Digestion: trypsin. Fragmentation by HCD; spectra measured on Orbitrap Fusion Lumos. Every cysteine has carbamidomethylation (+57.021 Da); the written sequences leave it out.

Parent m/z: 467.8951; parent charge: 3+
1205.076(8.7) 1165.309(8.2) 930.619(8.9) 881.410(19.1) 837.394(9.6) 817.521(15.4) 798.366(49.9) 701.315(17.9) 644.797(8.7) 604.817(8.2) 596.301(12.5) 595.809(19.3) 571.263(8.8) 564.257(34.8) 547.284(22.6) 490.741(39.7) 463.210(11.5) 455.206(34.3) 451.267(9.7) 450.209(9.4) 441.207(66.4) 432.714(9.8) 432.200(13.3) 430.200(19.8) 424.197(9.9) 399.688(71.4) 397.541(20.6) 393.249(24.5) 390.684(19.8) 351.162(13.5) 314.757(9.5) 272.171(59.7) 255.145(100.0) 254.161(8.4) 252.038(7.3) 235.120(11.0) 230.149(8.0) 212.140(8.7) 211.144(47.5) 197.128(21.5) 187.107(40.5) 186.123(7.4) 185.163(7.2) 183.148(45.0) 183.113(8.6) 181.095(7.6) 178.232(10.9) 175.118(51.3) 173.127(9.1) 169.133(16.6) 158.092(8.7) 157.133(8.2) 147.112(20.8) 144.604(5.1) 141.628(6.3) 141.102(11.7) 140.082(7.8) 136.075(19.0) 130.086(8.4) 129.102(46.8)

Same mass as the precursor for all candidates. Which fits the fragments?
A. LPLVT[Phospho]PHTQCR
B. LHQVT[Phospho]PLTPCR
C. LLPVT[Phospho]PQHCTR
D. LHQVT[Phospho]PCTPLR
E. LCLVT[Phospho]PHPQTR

Option A, LPLVT[Phospho]PHTQCR. Totals of matched b and y ions: 9 for A, 3 for B, 6 for C, 3 for D and 2 for E.

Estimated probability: 0.99
Peaks accounted for: 399.688 y6++, 441.207 y7-H3PO4++, 175.118 y1, 798.366 y6, 211.144 b2, 183.148 a2, 490.741 y8-H3PO4++, 564.257 y4, 547.284 y9-H3PO4++, 430.200 y10+++, 390.684 y6-H2O++, 595.809 y10-H3PO4++, 881.410 y7-H3PO4, 701.315 y5, 351.162 y5++, 463.210 y3, 235.120 internal PH, 158.092 y1-NH3, 644.797 y10++